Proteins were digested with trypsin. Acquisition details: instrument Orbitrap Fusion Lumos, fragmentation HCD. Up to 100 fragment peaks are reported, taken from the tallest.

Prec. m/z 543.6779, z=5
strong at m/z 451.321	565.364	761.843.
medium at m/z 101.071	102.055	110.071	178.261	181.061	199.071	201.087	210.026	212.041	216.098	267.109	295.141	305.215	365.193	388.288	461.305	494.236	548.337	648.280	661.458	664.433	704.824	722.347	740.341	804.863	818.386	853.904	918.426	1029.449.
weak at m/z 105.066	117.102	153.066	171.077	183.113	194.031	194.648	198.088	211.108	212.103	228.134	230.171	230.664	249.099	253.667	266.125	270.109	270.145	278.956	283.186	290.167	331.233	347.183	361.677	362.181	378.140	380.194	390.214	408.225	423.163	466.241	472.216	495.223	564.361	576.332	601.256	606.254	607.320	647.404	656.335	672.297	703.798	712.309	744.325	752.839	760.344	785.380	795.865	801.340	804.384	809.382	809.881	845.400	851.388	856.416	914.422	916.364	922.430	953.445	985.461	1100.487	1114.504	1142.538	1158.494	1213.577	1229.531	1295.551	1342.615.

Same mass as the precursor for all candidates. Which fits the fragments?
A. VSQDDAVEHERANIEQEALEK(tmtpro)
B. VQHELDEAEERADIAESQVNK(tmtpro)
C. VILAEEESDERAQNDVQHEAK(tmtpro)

Option B: VQHELDEAEERADIAESQVNK(tmtpro).

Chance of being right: 0.99
Interpreted peaks:
101.071 immonium Q
102.055 immonium E
110.071 immonium H
198.088 int SQ-H2O
201.087 int EA
211.108 b2-NH3
216.098 int SQ
228.134 b2
249.099 int HE-H2O
266.125 int QH
267.109 int HE
283.186 y2^2
305.215 whole tag
347.183 b3-H2O
361.677 b6^2
362.181 int HEL-H2O
365.193 b3
380.194 int HEL
451.321 y1
466.241 a4
472.216 int ERAD
494.236 b4
495.223 int HELD
548.337 y2-NH3
565.364 y2
607.320 b5
647.404 y3-NH3
664.433 y3
722.347 b6
752.839 b13-H2O^2
761.843 b13^2
809.382 b14-H2O^2
809.881 b14-H2O^2 iso1
818.386 b14^2
851.388 b7
853.904 b15^2
918.426 b16^2
922.430 b8